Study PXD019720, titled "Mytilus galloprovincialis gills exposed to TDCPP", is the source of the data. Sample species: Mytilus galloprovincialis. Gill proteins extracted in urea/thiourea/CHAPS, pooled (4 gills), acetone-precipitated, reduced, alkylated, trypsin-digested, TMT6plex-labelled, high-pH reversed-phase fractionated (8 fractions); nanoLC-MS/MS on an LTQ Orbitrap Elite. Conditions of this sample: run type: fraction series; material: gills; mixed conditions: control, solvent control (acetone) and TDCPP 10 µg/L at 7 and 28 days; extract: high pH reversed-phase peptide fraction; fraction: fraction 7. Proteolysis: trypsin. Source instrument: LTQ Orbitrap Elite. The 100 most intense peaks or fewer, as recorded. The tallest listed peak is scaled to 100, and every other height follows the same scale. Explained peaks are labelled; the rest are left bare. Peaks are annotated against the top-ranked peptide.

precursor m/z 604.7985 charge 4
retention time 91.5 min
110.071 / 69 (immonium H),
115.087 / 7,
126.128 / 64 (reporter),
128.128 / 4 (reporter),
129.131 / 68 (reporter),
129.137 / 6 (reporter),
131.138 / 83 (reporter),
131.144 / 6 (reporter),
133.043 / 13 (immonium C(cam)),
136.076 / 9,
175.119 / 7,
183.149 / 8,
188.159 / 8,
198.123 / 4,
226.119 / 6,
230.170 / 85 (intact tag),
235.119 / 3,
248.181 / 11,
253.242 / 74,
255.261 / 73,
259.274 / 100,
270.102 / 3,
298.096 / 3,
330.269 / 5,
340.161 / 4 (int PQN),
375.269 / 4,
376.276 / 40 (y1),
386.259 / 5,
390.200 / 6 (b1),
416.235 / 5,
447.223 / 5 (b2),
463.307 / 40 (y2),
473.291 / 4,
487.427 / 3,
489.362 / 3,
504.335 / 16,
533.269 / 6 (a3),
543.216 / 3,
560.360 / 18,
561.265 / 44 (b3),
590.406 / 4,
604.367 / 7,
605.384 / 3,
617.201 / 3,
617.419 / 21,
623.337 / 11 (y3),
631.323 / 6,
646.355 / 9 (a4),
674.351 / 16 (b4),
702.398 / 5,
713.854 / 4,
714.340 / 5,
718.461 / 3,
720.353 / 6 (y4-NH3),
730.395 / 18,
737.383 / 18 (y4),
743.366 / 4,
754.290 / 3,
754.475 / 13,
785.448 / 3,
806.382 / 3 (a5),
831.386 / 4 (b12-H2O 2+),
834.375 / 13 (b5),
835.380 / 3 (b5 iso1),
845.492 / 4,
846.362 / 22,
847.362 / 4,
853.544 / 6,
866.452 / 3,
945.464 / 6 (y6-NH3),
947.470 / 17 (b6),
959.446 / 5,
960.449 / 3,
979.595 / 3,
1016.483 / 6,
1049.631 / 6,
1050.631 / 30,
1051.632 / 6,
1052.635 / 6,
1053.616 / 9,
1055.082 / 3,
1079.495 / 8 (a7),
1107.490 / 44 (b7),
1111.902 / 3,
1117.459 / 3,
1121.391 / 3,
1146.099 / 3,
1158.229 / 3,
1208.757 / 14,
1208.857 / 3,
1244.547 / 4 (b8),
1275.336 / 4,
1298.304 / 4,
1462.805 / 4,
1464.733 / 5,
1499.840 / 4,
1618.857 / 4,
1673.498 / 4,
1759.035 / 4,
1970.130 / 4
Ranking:
  (+229.16)-C(+57.02)GNIC(+57.02)LC(+57.02)HPIPQNC(+57.02)SK(+229.16), probability 99%
Modifications: a TMT 6/10/11-plex tag on the N-terminus, carbamidomethylation on C1, carbamidomethylation on C5, carbamidomethylation on C7, carbamidomethylation on C14 and a TMT 6/10/11-plex tag on K16; Mass error: -1.5 ppm; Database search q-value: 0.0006; Protein: Uncharacterized protein (MGAL_10B077385, A0A8B6BXB2); Protein positions: 71-86; Taxon: Mytilus galloprovincialis; Precursor neutral mass: 2415.165 Da